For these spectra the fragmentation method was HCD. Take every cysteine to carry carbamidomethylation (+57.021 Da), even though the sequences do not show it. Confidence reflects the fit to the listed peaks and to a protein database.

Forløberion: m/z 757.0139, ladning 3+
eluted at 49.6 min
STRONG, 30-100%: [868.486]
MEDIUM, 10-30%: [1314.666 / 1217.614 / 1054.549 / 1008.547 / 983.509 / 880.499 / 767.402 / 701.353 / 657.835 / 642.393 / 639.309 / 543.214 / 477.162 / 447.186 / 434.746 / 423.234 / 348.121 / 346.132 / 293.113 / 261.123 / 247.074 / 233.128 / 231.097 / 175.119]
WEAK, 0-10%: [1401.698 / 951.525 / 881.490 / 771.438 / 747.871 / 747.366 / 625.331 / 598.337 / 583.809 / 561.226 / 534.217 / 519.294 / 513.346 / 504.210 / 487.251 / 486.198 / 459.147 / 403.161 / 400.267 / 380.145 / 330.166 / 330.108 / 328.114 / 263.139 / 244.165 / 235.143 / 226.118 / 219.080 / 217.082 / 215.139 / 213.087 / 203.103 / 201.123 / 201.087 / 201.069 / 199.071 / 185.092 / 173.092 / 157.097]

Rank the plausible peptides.
MDTEVYESPYADPEEIRPK (0.99)

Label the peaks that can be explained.
868.486 is y(7) | 1314.666 is y(11) | 447.186 is int(PYAD) | 247.074 is b(2) | 1054.549 is y(9) | 983.509 is y(8) | 434.746 is y(7)^2 | 657.835 is y(11)^2 | 233.128 is int(PY-CO) | 231.097 is int(TE) | 701.353 is y(12)^2 | 293.113 is int(YE) | 261.123 is int(PY) | 642.393 is y(5) | 477.162 is b(4) | 1217.614 is y(10) | 348.121 is b(3) | 771.438 is y(6) | 1401.698 is y(12) | 513.346 is y(4) | 330.108 is b(3)-H2O | 217.082 is int(DT) | 330.166 is int(TEV) | 219.080 is a(2) | 380.145 is int(YES) | 400.267 is y(3) | 244.165 is y(2) | 235.143 is int(VY-CO) | 203.103 is int(TE-CO) | 213.087 is int(DP) | 625.331 is int(PEEIR) | 199.071 is int(DT-H2O) | 185.092 is int(SP) | 157.097 is int(SP-CO) | 263.139 is int(VY)

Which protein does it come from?
Tyrosine-protein kinase SYK (SYK, P43405), residues 343 to 361.

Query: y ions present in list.
y2, y3, y4, y5, y6, y7, y8, y9, y10, y11 and y12.

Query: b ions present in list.
b2, b3 and b4.